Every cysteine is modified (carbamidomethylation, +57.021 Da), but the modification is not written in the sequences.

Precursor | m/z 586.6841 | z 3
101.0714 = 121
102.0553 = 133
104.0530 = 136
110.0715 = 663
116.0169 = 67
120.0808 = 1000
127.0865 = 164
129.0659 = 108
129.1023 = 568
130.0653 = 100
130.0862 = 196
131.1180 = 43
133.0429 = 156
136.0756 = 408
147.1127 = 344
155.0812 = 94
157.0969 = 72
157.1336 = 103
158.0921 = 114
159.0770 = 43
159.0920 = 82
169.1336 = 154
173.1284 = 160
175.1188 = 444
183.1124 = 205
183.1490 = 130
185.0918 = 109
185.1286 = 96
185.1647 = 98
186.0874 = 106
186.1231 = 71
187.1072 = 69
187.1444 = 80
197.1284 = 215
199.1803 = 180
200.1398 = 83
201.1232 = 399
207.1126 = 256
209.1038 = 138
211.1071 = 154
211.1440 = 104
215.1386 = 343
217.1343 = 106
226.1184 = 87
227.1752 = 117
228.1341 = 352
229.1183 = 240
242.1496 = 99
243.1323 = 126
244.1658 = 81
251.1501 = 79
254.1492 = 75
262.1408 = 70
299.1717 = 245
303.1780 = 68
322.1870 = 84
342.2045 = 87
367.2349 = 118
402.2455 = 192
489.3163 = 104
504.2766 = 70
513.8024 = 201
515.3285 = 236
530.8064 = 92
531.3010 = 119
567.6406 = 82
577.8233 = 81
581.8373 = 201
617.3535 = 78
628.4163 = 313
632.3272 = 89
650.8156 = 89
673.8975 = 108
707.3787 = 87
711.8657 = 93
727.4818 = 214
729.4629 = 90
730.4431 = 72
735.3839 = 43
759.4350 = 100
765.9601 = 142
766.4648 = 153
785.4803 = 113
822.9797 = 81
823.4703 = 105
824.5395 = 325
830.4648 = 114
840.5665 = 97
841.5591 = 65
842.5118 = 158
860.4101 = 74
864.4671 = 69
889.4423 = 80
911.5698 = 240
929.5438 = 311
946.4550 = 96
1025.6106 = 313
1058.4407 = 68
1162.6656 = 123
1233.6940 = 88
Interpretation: INAILAHNSPVLIVQR 99%
Modifications: none; Formula: C79H136N24O21; Monoisotopic mass: 1757.0312 Da; Backbone bonds with an ion: 15 of 15; Taxon: Homo sapiens
Matched peaks:
175.12 y1 +R
303.18 y2 +Q
402.25 y3 +V
515.33 y4 +I
628.42 y5 +L
727.48 y6 +V
824.54 y7 +P
911.57 y8 +S
1025.61 y9 +N
1162.67 y10 +H
581.84 y10 2+
1233.69 y11 +A
617.35 y11 2+
673.90 y12 2+ +L
730.44 y13 2+ +I
765.96 y14 2+ +A
822.98 y15 2+ +N
228.13 b2 +IN
299.17 b3 +A
158.09 y1-NH3
211.11 b2-NH3
200.14 a2
322.19 internal-LAH
101.07 immonium Q
110.07 immonium H
766.46 y14 2+ isotope

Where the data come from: The sample was prepared from Homo sapiens. The protease here was trypsin. Fragmentation used: HCD.